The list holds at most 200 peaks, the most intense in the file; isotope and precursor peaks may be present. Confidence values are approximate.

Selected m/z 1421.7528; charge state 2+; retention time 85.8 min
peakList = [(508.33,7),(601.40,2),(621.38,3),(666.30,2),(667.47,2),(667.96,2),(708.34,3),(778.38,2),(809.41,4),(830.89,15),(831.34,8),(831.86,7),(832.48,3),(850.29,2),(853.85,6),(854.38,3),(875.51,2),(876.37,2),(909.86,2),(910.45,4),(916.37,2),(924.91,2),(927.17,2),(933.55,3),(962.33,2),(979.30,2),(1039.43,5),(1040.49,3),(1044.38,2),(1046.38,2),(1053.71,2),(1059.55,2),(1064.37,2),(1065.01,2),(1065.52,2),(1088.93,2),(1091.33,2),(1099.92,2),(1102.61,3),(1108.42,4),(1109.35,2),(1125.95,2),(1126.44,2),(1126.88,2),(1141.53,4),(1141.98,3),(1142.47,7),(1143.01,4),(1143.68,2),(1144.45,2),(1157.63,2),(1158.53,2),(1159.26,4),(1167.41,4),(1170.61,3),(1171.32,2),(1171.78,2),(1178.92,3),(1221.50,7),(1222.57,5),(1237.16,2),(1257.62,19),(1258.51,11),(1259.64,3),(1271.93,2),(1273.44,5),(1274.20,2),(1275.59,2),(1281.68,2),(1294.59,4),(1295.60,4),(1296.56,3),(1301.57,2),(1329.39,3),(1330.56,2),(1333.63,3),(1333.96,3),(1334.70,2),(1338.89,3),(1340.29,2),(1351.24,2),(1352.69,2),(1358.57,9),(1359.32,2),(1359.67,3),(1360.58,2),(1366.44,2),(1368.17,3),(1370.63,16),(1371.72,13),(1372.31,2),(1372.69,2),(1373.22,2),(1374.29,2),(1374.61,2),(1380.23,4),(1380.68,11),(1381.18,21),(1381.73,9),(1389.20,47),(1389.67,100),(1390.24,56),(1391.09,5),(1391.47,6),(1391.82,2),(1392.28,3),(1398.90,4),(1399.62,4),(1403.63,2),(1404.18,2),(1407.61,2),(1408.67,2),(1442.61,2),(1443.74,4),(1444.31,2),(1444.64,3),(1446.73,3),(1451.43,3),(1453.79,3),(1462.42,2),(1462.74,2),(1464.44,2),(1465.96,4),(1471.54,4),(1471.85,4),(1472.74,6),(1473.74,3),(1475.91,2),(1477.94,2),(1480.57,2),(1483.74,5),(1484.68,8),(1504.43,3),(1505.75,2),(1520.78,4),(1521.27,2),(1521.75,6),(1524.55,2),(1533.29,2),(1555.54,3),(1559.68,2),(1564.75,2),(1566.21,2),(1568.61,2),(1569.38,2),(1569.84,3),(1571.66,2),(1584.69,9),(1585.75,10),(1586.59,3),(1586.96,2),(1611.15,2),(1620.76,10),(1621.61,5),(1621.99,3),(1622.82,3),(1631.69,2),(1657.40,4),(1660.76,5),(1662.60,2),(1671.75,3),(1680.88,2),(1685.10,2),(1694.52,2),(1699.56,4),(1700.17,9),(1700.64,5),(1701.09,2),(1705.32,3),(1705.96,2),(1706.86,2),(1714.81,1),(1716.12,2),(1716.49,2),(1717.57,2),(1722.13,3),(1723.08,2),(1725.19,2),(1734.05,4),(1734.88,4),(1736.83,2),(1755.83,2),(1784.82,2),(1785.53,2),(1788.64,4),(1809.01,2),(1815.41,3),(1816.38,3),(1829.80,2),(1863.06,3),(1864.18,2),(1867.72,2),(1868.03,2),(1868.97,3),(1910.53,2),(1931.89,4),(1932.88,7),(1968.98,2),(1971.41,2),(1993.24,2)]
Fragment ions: [(1257.62, "y9"), (1370.63, "y10"), (1371.72, "y10 iso1"), (1258.51, "y9 iso1"), (1585.75, "b11 iso1"), (1620.76, "y12"), (1584.69, "b11"), (1358.57, "b9"), (508.33, "y2"), (1221.50, "b8"), (1039.43, "y7"), (1621.61, "y12 iso1"), (1222.57, "b8 iso1"), (1483.74, "y11"), (1931.89, "b14"), (809.41, "y5"), (910.45, "y6"), (1108.42, "b7"), (1671.75, "b12"), (1040.49, "y7 iso1"), (621.38, "y3"), (708.34, "y4"), (1170.61, "y8"), (850.29, "b5"), (962.33, "b6-NH3"), (1109.35, "b7 iso1")]
Top hit: [TMTpro]-M[Oxidation]VNGQEELHIISMETTSIGK[TMTpro] isolated at M+1
Estimated confidence: fairly high
Other contenders: none found
Modifications: a TMTpro tag on the N-terminus, oxidation on M1 and a TMTpro tag on K20; Theoretical neutral mass: 2840.4909 Da; Matched intensity: 19%; Measured neutral mass: 2841.491 Da (M+1 peak); Residues the ladder does not order: M1-Q5, G19-K20

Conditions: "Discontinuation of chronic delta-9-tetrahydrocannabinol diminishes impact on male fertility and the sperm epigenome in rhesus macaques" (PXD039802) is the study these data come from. The biological material was derived from Macaca mulatta. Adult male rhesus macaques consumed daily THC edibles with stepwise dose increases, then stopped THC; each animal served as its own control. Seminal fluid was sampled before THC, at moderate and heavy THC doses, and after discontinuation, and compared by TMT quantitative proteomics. Sample details: run type: fraction series; material: seminal fluid; mixed conditions: pre-THC, moderate THC, heavy THC and post-discontinuation samples plus pooled reference. Cleaved with trypsin. Spectrometer: Orbitrap Fusion. Low-resolution MS/MS; allow 0.5 m/z on fragment masses.